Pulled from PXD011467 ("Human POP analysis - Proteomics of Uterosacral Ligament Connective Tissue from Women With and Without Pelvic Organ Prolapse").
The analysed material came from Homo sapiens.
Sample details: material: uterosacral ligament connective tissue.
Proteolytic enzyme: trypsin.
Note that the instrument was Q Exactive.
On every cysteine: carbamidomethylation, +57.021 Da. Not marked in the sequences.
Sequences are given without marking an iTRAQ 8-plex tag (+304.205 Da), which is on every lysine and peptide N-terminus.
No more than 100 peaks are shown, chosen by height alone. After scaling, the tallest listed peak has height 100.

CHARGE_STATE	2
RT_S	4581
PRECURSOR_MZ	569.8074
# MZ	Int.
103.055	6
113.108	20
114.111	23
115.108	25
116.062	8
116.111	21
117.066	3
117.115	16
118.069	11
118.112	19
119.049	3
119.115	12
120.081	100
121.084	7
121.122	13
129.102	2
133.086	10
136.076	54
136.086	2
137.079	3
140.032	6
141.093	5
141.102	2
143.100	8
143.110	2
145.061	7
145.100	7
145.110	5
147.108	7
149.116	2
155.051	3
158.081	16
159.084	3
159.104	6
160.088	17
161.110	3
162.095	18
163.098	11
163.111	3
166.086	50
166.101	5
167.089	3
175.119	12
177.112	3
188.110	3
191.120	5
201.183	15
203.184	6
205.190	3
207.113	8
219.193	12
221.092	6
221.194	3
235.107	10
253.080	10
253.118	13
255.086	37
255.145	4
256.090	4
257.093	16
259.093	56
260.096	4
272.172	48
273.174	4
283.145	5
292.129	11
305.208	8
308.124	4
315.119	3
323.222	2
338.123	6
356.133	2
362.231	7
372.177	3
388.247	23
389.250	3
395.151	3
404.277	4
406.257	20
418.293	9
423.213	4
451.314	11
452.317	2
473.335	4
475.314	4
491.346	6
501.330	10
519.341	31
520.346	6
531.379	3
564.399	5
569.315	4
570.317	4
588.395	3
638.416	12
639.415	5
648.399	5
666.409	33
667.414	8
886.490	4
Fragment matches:
  166.086 y_1
  253.118 y_2
  406.257 b_1
  519.341 b_2
  666.409 b_3
  886.490 b_5
  235.107 y_2-H2O
  292.129 y_3-H2O
  501.330 b_2-H2O
  648.399 b_3-H2O
  491.346 a_2
  638.416 a_3
  308.124 internal YGS
  136.076 Imm-Y
  305.208 whole tag
  113.108 tag reporter
  114.111 tag reporter
  115.108 tag reporter
  116.111 tag reporter
  117.115 tag reporter
  118.112 tag reporter
  119.115 tag reporter
  121.122 tag reporter
  137.079 Imm-Y 13C
  167.089 y_1 13C
  520.346 b_2 13C
  639.415 a_3 13C
  667.414 b_3 13C
Leading candidate: TLFYGSF - 98%
Modifications: only the fixed ones; Formula: C49[13C]7H79N10[15N]O14; Calculated monoisotopic mass: 1137.6013 Da; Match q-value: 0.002; Source protein: Collagen alpha-1(XII) chain (COL12A1, Q99715); Residues: 2642-2648